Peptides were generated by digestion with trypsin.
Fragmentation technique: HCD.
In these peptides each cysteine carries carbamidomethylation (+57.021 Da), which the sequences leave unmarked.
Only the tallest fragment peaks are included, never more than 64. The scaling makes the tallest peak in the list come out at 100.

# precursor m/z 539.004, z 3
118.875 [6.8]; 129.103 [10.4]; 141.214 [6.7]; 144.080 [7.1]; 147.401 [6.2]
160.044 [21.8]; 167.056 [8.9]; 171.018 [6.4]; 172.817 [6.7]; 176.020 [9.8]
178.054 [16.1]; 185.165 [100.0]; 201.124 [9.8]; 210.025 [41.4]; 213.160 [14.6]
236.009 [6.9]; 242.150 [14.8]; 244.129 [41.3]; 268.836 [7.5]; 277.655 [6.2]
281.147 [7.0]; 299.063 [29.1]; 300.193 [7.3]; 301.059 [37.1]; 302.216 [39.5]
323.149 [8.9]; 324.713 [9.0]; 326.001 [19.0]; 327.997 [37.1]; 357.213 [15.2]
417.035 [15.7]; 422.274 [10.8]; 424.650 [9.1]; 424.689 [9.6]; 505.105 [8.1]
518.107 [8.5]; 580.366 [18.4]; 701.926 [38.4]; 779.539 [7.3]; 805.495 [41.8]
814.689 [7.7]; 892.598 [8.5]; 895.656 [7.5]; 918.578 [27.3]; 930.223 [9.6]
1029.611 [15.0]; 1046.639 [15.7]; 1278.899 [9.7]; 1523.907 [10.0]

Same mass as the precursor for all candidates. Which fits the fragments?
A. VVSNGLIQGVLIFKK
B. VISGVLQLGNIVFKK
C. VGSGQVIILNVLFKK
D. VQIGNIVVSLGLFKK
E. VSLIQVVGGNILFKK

B, that is, VISGVLQLGNIVFKK.

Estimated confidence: confident, 99%
Matched peaks: 185.165 a2 | 805.495 y7 | 244.129 int SGV | 701.926 y13²⁺ | 918.578 y8 | 580.366 y10²⁺ | 1046.639 y9 | 357.213 b4 | 1029.611 y9-NH3 | 213.160 b2 | 422.274 y3 | 129.103 y1-H2O | 300.193 b3